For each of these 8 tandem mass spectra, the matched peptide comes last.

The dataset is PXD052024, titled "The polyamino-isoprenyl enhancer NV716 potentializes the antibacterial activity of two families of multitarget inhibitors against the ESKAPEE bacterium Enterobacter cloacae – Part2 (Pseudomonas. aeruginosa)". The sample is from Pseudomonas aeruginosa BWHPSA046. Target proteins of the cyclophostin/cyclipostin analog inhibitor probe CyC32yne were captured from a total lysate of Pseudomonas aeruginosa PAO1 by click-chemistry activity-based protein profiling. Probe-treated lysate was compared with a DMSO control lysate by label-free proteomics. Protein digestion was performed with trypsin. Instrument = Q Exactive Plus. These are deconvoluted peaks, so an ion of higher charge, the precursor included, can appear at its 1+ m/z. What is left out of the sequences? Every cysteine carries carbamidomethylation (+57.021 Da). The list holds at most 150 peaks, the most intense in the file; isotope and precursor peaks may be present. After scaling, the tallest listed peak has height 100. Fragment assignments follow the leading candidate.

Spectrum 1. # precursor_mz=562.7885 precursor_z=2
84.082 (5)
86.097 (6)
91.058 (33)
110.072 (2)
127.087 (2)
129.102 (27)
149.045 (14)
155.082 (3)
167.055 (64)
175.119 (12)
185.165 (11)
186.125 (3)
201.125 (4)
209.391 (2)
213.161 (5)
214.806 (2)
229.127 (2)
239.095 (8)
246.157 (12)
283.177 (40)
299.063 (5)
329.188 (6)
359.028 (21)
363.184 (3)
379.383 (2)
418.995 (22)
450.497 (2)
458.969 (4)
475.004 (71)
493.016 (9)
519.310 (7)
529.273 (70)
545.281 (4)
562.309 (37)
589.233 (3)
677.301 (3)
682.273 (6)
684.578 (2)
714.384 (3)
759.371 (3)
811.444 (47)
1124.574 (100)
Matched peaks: imm. K-NH3 = 84.082 | y1+ = 175.119 | y2-NH3+ = 229.127 | y2+ = 246.157 | int. PGK = 283.177 | y6++ = 329.188 | y5+ = 529.273 | y7+ = 714.384 | y8+ = 811.444 | precursor+ = 1124.574
Suggested sequence: (-17.03)-QTTPGKPGEAR
Confidence: 99%
Other contenders: none in contention

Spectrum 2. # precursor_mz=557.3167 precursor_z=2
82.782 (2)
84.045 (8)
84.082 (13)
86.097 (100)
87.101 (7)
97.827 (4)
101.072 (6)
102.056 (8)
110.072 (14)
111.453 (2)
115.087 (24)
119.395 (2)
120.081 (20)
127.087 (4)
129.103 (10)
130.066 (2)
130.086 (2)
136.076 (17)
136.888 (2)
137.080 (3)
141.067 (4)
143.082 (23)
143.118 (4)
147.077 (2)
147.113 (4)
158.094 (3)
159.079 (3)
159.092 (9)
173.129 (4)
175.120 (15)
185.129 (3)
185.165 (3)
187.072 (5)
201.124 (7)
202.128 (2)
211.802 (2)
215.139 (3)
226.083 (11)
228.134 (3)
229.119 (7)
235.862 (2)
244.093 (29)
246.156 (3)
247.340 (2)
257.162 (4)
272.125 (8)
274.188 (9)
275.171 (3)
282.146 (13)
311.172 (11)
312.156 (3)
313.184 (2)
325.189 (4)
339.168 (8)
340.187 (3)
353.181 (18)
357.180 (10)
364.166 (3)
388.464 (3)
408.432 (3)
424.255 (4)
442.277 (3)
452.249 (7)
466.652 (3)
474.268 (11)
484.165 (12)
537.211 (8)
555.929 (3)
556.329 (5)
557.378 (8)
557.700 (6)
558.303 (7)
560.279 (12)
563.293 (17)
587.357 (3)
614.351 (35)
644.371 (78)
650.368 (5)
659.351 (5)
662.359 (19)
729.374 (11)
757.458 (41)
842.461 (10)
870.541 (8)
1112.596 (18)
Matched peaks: imm. E-H2O = 84.045 | imm. L/I = 86.097 | imm. L/I isotope = 87.101 | a1+ = 102.056 | y1-NH3+ = 158.094 | y1+ = 175.120 | int. IA = 185.129 | int. EV-CO = 201.124 | int. EV-CO isotope = 202.128 | b2-H2O+ = 226.083 | int. NI = 228.134 | int. EV = 229.119 | b2+ = 244.093 | y2-NH3+ = 257.162 | y2+ = 274.188 | b3-H2O+ = 339.168 | b3+ = 357.180 | b4-H2O+ = 452.249 | y4+ = 474.268 | y5+ = 587.357 | y6+ = 644.371 | y7+ = 757.458 | y8+ = 870.541
Suggested sequence: ENILGIAEVR
Confidence: 99%
Other contenders: none in contention

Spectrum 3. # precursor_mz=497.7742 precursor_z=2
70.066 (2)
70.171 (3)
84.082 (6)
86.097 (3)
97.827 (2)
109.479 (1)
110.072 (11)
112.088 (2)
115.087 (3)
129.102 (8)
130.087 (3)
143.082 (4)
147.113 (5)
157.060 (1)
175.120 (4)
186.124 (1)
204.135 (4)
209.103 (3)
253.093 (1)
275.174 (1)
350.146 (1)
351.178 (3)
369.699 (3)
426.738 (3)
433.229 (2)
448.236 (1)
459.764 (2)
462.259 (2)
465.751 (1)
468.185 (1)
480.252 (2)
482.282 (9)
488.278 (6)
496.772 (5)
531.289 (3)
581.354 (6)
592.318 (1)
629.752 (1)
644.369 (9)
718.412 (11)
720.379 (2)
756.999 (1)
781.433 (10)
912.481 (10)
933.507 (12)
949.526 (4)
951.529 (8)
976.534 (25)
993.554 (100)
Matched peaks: imm. K-NH3 = 84.082 | imm. L/I = 86.097 | imm. H = 110.072 | a2+ = 115.087 | y1-H2O+ = 129.102 | y1-NH3+ = 130.087 | b2+ = 143.082 | y1+ = 147.113 | a3+ = 186.124 | y2+ = 204.135 | y3+ = 275.174 | b4+ = 351.178 | y9++ = 426.738 | y10++ = 462.259 | y6+ = 531.289 | b6+ = 592.318 | y7+ = 644.369 | b8+ = 720.379 | y8+ = 781.433
Suggested sequence: AAAHLQAGAGK
Confidence: 99%
Other contenders: none in contention

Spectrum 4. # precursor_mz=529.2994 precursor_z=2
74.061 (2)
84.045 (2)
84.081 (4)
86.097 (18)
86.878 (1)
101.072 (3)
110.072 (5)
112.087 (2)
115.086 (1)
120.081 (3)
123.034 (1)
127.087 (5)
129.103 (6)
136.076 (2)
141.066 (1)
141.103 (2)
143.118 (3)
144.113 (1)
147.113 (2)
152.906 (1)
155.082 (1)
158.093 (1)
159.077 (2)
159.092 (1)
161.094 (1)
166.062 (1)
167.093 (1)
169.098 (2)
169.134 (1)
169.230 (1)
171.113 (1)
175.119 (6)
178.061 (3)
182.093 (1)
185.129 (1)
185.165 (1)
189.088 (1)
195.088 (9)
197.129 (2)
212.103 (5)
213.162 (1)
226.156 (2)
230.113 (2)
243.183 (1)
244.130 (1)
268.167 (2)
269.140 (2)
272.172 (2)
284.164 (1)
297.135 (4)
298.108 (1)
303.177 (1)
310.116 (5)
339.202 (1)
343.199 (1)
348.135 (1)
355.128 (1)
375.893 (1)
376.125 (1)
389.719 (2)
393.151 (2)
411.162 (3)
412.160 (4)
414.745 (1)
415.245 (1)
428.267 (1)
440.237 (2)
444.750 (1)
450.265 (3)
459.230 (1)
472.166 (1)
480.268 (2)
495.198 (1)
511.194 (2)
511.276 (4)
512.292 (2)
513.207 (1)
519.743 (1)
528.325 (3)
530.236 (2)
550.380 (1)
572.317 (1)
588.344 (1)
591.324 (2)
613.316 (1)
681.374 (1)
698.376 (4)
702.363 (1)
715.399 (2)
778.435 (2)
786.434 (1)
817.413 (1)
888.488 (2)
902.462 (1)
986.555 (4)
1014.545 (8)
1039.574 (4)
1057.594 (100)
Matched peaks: imm. T = 74.061 | imm. L/I = 86.097 | imm. R-NH3 = 112.087 | b2-H2O+ = 141.066 | y1-NH3+ = 158.093 | b2+ = 159.077 | imm. W = 159.092 | y1+ = 175.119 | b3-H2O+ = 212.103 | b3+ = 230.113 | y2+ = 272.172 | b4+ = 343.199 | y6++ = 414.745 | y3+ = 428.267 | y7++ = 450.265 | b5-H2O+ = 511.276 | y4-NH3+ = 512.292 | y5-NH3+ = 698.376 | y5+ = 715.399 | b7+ = 786.434 | y8+ = 986.555 | precursor+ = 1057.594
Suggested sequence: ASALWTRPR
Confidence: 99%
Other contenders: none in contention

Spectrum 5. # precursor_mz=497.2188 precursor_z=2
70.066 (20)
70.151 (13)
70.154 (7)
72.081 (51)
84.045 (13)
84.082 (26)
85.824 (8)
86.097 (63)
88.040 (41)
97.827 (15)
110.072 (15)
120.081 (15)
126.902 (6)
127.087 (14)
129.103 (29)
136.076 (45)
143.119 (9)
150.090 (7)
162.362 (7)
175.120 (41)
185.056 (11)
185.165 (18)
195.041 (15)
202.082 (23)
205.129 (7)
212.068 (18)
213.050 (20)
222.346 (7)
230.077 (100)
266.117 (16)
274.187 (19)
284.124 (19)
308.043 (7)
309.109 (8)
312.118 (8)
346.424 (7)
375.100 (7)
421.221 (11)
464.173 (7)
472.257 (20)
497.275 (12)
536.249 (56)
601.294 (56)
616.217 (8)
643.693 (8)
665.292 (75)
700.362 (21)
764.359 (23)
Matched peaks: imm. V = 72.081 | imm. E-H2O = 84.045 | a1+ = 88.040 | y1+ = 175.120 | a2+ = 202.082 | b2-H2O+ = 212.068 | b2-NH3+ = 213.050 | b2+ = 230.077 | y2+ = 274.187 | b3-NH3+ = 312.118 | y3+ = 421.221 | y4+ = 536.249 | y5-CH4SO+ = 601.294 | y5+ = 665.292 | y6-CH4SO+ = 700.362 | y6+ = 764.359
Suggested sequence: DNVEDM(+15.99)VR
Confidence: 99%
Other contenders: none in contention

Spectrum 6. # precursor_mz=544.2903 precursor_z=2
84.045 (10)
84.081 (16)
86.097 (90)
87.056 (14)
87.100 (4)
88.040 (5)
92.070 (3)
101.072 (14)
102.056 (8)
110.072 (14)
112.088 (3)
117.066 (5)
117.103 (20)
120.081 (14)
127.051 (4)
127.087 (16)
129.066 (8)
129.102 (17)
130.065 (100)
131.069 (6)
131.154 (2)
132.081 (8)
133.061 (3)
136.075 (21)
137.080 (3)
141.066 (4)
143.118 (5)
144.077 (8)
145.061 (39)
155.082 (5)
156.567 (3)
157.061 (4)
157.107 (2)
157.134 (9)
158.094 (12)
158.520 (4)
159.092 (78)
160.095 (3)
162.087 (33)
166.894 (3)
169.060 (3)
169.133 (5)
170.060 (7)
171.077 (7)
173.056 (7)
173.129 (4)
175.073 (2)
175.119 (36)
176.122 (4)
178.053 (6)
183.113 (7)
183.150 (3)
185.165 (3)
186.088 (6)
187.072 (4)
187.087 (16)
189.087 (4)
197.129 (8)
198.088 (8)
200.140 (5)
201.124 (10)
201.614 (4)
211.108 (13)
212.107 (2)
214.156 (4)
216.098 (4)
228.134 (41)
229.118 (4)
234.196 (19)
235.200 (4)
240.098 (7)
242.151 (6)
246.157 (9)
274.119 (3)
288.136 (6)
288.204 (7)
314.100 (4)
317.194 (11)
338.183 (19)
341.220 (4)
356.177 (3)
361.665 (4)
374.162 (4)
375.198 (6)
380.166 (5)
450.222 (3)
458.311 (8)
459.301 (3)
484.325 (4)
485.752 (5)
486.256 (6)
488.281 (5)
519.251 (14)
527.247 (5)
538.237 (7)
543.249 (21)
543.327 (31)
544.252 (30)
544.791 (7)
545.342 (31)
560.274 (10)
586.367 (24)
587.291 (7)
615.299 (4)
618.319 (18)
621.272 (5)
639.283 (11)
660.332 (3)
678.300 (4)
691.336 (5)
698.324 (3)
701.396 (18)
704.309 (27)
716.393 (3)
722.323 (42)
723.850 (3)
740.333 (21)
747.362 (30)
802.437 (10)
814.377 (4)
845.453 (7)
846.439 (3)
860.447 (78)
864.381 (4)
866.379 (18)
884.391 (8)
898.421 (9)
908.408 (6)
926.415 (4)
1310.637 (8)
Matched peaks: imm. E-H2O = 84.045 | imm. L/I = 86.097 | imm. L/I isotope = 87.100 | imm. D = 88.040 | imm. Q = 101.072 | imm. E = 102.056 | imm. R-NH3 = 112.088 | y1-H2O+ = 157.107 | y1-NH3+ = 158.094 | y1+ = 175.119 | y1+ isotope = 176.122 | a2+ = 200.140 | b2-NH3+ = 211.108 | b2+ = 228.134 | y2+ = 246.157 | y3+ = 317.194 | b3+ = 341.220 | y9-H2O++ = 485.752 | y9-H2O++ isotope = 486.256 | y5+ = 519.251 | y6+ = 618.319 | y7+ = 747.362 | y8+ = 860.447
Suggested sequence: VQLEVSDAAR
Confidence: 99%
Other contenders: none in contention

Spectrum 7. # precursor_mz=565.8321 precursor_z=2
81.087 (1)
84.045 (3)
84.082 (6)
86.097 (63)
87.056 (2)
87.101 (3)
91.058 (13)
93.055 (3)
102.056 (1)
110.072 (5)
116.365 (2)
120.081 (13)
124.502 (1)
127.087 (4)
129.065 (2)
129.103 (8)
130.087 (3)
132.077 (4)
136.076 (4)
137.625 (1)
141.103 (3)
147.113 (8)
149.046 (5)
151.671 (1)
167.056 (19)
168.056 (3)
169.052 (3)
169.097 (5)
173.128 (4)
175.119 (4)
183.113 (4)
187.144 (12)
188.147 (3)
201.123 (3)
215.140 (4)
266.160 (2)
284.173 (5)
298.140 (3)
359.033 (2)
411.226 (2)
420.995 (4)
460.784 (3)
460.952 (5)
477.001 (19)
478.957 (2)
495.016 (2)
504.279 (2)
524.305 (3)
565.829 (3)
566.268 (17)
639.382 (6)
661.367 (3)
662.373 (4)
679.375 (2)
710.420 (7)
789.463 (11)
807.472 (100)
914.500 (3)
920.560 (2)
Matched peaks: a1+ = 84.045 | imm. K-NH3 = 84.082 | imm. L/I = 86.097 | imm. L/I isotope = 87.101 | imm. E = 102.056 | imm. H = 110.072 | y1-H2O+ = 129.103 | y1-NH3+ = 130.087 | int. PA-CO = 141.103 | y1+ = 147.113 | int. PA = 169.097 | a2+ = 183.113 | y2-H2O+ = 266.160 | y2+ = 284.173 | int. PAE = 298.140 | int. LPAE = 411.226 | y8++ = 460.784 | int. PAELL = 524.305 | precursor++ = 565.829 | y5+ = 639.382 | int. PAELLH = 661.367 | y6+ = 710.420 | y7-H2O+ = 789.463 | y7+ = 807.472 | y8+ = 920.560
Suggested sequence: (-17.03)-QVLPAELLHK
Confidence: 99%
Other contenders: none in contention

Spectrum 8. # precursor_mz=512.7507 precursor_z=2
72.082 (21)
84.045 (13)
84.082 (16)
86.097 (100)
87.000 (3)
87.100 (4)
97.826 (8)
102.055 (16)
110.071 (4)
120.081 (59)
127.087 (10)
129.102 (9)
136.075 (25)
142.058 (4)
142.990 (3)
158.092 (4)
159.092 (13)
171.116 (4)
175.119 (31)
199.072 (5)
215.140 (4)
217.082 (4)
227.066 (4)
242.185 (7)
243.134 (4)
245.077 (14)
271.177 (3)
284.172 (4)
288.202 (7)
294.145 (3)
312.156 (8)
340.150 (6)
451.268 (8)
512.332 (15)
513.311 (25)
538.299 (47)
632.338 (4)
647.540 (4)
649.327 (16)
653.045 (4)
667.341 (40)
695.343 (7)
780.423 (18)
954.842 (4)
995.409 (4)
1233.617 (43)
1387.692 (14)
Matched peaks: imm. E-H2O = 84.045 | imm. L/I = 86.097 | imm. L/I isotope = 87.100 | a1+ = 102.055 | imm. Y = 136.075 | y1-NH3+ = 158.092 | y1+ = 175.119 | int. LE-CO = 215.140 | a2+ = 217.082 | b2-H2O+ = 227.066 | int. LE = 243.134 | b2+ = 245.077 | y2-NH3+ = 271.177 | y2+ = 288.202 | b3-H2O+ = 340.150 | y3+ = 451.268 | y4+ = 538.299 | y5-H2O+ = 649.327 | y5+ = 667.341 | y6+ = 780.423
Suggested sequence: EDLESYLR
Confidence: 99%
Other contenders: none in contention